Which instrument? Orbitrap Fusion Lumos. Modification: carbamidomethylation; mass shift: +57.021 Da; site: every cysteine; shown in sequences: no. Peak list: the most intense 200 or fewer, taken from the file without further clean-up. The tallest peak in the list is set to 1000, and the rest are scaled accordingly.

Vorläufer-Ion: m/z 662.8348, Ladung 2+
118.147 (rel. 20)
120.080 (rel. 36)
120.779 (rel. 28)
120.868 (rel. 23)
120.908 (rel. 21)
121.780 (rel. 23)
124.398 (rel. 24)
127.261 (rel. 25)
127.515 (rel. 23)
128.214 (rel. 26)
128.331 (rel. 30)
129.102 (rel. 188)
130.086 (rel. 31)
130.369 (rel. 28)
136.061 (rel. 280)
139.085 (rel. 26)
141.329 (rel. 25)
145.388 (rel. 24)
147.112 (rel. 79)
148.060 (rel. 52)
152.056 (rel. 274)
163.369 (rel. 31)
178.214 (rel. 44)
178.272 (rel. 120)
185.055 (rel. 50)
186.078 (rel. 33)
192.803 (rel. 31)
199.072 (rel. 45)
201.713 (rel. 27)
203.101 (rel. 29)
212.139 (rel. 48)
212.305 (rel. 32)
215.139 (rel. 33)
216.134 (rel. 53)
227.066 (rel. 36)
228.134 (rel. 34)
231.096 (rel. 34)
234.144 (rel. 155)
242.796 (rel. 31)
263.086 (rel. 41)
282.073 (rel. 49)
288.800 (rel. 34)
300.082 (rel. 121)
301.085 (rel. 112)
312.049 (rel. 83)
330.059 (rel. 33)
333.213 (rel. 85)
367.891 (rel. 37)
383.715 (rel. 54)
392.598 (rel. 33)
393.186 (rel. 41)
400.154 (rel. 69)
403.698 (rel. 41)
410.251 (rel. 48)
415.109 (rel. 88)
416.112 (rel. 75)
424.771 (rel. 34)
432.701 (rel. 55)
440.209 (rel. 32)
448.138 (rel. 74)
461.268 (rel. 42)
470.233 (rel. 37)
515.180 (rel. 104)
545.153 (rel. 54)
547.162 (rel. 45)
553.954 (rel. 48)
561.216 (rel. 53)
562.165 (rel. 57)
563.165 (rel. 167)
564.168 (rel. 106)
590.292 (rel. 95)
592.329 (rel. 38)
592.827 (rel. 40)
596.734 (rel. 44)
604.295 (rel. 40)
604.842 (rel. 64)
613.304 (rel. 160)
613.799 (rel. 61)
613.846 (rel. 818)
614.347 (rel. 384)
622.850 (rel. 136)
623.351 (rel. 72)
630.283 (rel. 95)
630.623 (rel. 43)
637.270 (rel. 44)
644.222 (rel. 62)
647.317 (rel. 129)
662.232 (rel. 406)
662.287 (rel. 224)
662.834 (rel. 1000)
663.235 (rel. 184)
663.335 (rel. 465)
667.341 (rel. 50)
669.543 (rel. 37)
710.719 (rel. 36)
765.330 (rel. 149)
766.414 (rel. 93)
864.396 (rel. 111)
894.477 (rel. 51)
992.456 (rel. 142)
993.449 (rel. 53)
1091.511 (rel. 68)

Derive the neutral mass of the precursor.
1323.655 Da, calculated as (m/z − 1.00728) × 2.

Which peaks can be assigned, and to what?
y1+ at 147.112, y2+ at 234.144, y3+ at 333.213, y4+ at 461.268, b5+ at 637.270, b7+ at 765.330, b8+ at 864.396, b8++ at 432.701, b9+ at 992.456, y1-H2O+ at 129.102, y1-NH3+ at 130.086, y2-H2O+ at 216.134, b4-H3PO4+ at 410.251, b8-H3PO4+ at 766.414, b8-H3PO4++ at 383.715, b9-H3PO4+ at 894.477, precursor-H3PO4++ at 613.846, precursor++ at 662.834, int GAV at 228.134, precursor-H3PO4++ iso1 at 614.347, precursor++ iso1 at 663.335, b9+ iso1 at 993.449

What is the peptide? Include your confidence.
ARS(ph)IEGAVQVSK
Conf.: 99%
Next best: none

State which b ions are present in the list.
b5, b7, b8 and b9.

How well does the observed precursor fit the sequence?
The error is +0.2 ppm, given a calculated m/z of 662.8347.